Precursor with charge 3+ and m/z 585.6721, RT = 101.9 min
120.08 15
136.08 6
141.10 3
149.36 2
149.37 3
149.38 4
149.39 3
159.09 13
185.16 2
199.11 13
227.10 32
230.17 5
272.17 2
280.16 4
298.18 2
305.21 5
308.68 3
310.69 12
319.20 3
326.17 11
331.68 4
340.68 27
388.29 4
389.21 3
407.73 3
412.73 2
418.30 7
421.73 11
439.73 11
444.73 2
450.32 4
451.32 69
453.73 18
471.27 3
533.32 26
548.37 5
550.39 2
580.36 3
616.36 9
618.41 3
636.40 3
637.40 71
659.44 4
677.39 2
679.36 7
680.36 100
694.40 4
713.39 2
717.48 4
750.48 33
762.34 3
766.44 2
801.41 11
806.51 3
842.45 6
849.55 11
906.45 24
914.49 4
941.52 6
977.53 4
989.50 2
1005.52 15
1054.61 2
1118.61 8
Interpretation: [+304.2071]-LDM[+15.9949]PEVLWK[+304.2071]
How sure: 99%
Modifications: a TMTpro tag on the N-terminus, oxidation on M3 and a TMTpro tag on K9 | Elemental formula: C69[13C]14H133N13[15N]4O21S | Intensity explained: 69% | Cleavages seen: 7 of 8 | Taxon: Homo sapiens | Neutral mass: 1753.994 Da | Order not fixed by the main ion series: P4-E5
Annotated peaks: Imm-W 159.09; internal PE-CO 199.11; internal PE 227.10; intact tag 305.21; y(2)-NH3++ 310.69; y(2)++ 319.20; internal PEV 326.17; b(1)+ 418.30; y(1)+ 451.32; b(2)+ 533.32; b(3)-CH4SO+ 616.36; y(2)+ 637.40; b(3)+ 680.36; y(3)+ 750.48; b(5)-CH4SO+ 842.45; y(4)+ 849.55; b(5)+ 906.45; b(6)-CH4SO+ 941.52; a(6)+ 977.53; b(6)+ 1005.52; b(7)-CH4SO+ 1054.61; b(7)+ 1118.61

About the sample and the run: Sample from Homo sapiens. Cell pellets lysed in NP-40 buffer with protease and phosphatase inhibitors; 50 µg protein trypsin-digested, TMTpro labelled, fractionated, and analysed on an Orbitrap Fusion Lumos with MS2 acquisition. Conditions of this sample: strain: GSC456; material: glioblastoma stem cells; health: glioblastoma; fraction: 04. Digestion: trypsin. How were the spectra acquired? On Orbitrap Fusion Lumos, using HCD.